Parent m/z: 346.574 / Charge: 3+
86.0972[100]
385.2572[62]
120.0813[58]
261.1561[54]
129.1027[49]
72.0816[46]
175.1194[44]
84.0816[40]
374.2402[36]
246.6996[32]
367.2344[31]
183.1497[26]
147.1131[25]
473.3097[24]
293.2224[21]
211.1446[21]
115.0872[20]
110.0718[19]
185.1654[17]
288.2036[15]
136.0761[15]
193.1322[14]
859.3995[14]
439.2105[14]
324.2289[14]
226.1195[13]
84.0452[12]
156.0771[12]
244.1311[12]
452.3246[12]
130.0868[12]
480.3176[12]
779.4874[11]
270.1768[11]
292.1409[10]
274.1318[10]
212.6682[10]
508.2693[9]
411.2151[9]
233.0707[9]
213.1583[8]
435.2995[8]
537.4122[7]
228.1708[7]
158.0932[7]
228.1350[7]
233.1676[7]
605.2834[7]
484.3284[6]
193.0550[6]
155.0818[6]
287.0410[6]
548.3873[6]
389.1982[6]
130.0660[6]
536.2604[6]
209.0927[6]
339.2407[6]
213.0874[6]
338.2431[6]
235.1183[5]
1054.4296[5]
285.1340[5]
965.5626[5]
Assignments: y1 +K (147.1131); y2 +N (261.1561); y3 +I (374.2402); y4 +V (473.3097); b3 +LKP (339.2407); b4 +L (452.3246); y1-H2O (129.1027); y1-NH3 (130.0868); y2-NH3 (244.1311); b4-NH3 (435.2995); b5-NH3 (548.3873); b6-NH3++ (324.2289); imm(V) (72.0816); imm(K-NH3) (84.0816); imm(L/I) (86.0972)
Best candidate: LKPLLVINK
Posterior probability: 99%
Theoretical neutral mass: 1036.7009 Da | Share of listed intensity explained: 39% | Backbone bonds with an ion: 6 of 8 | Residues the ladder does not order: L1-P3

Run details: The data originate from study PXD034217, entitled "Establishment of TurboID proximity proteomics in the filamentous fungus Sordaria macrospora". Material from Sordaria macrospora was analysed. Recorded for this sample: material: mycelium; medium: Sordaria Westergaard's medium with 50 nM biotin and 40 mg/L arginine; time: 4 days growth; treatment: biotin boost 10 µM, 30 min; extract: biotin affinity purification (Strep-Tactin). Digestion was done with trypsin. Instrument: Q Exactive HF. Fragment m/z values are singly charged equivalents where a charge could be assigned, and as recorded otherwise.